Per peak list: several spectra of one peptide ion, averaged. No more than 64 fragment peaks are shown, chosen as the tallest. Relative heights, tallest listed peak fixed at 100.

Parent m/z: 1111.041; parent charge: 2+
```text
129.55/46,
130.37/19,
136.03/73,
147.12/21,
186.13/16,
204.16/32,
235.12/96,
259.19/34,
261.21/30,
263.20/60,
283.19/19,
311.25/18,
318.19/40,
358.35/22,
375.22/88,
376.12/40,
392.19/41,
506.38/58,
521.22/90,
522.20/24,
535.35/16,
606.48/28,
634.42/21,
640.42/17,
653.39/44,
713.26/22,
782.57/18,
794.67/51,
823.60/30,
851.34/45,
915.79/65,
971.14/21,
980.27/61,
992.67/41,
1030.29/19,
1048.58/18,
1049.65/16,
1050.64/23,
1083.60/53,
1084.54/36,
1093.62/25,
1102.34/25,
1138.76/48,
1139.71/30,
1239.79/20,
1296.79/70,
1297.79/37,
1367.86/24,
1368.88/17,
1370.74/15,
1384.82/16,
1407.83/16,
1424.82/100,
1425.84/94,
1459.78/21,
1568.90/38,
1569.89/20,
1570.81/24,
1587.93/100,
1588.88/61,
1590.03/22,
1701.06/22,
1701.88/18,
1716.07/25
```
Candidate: YVEEIYGAGRPYGLFMGGGGK (99%)
Mods: none
Chemical formula: C102H149N25O29S
Explained intensity: 79%
Identified fragments:
y1	147.12
y2-H2O	186.13
y2	204.16
a2	235.12
y3	261.21
b2	263.20
y4	318.19
y5-NH3	358.35
y5	375.22
b3	392.19
y6	506.38
b4	521.22
b4 iso1	522.20
a5	606.48
b5	634.42
y7	653.39
y15++	713.26
y16++	794.67
y9	823.60
y17++	851.34
y18++	915.79
y19-H2O++	971.14
y19++	980.27
y11	1083.60
y11 iso1	1084.54
parent-H2O++	1102.34
b10	1138.76
b10 iso1	1139.71
y12	1239.79
y13	1296.79
y13 iso1	1297.79
y14	1367.86
y14 iso1	1368.88
a12	1370.74
y15-NH3	1407.83
y15	1424.82
y15 iso1	1425.84
b14	1568.90
b14 iso1	1569.89
y16-NH3	1570.81
y16	1587.93
y16 iso1	1588.88
y17	1701.06
y17 iso1	1701.88
b15	1716.07

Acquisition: In terms of species, the sample is from Zea mays. Fragment ions were generated by HCD. Fragment tolerance: 0.5 m/z.